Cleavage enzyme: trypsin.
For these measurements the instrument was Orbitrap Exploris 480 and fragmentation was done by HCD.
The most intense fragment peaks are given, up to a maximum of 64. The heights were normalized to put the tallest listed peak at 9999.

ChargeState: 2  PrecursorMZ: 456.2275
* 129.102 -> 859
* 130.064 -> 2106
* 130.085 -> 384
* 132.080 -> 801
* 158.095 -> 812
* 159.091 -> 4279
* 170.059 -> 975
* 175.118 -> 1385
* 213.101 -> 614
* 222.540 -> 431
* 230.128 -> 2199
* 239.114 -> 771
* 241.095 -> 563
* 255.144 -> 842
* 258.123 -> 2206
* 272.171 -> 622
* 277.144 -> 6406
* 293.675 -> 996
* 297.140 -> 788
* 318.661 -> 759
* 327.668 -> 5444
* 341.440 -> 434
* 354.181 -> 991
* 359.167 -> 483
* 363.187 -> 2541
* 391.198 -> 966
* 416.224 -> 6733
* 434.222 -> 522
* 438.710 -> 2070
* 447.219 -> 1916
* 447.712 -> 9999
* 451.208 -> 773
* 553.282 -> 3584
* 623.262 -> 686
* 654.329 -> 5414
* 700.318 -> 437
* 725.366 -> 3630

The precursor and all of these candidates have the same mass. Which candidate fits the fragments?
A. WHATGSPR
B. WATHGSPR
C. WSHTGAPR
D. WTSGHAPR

The answer is WATHGSPR, option B.

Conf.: 99%
Annotated peaks:
y1+ 175.118
y2+ 272.171
y4+ 416.224
y5+ 553.282
y5++ 277.144
y6+ 654.329
y6++ 327.668
y7+ 725.366
y7++ 363.187
b2+ 258.123
b3+ 359.167
y2-NH3+ 255.144
y6-H2O++ 318.661
y7-H2O++ 354.181
a2+ 230.128
precursor-H2O++ 447.219
precursor-NH3++ 447.712
TH internal 239.114
imm. W 159.091